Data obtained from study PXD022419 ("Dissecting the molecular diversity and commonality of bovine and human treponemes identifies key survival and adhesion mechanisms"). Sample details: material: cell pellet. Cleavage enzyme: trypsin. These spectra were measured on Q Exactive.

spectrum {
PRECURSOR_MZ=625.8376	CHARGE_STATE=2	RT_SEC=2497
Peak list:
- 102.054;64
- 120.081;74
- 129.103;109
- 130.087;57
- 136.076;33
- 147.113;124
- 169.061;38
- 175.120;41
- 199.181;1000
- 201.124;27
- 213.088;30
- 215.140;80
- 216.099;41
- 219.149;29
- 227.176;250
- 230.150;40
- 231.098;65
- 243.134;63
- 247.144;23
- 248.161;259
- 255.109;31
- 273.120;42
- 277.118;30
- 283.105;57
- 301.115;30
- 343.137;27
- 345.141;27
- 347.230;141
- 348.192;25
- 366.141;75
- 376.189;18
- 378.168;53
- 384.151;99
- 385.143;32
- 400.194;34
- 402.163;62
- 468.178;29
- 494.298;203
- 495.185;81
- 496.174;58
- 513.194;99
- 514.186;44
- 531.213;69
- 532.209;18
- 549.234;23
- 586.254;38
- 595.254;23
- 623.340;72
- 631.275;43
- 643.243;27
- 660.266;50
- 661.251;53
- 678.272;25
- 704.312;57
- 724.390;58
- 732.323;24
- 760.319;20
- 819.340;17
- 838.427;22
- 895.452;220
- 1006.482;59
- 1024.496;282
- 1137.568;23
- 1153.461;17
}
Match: LLEGNTEFVTK
Match confidence: 0.99
PTMs: none; Chemical formula: C56H91N13O19; Monoisotopic mass: 1249.6554 Da; Precursor error: +4.2 ppm; Bond coverage: 9 of 10; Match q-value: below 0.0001; Residues the ladder does not order: none
Peaks accounted for: a2 at 199.18 | y9 at 1024.50 | y2 at 248.16 | b2 at 227.18 | y8 at 895.45 | y4 at 494.30 | y3 at 347.23 | y1 at 147.11 | y1-H2O at 129.10 | LE-CO internal at 215.14 | immonium F at 120.08 | y5 at 623.34 | TE internal at 231.10 | immonium E at 102.05 | LE internal at 243.13 | EGNT internal at 402.16 | y9-H2O at 1006.48 | y6 at 724.39 | EGN-H2O internal at 283.11 | y1-NH3 at 130.09 | TEF internal at 378.17 | GNT internal at 273.12 | NT internal at 216.10 | y2-H2O at 230.15 | GNT-H2O internal at 255.11 | EF internal at 277.12 | EGN internal at 301.12 | TE-H2O internal at 213.09 | FV-CO internal at 219.15 | VT internal at 201.12 | NTE internal at 345.14 | FVT internal at 348.19 | FV internal at 247.14 | y7 at 838.43 | EFV internal at 376.19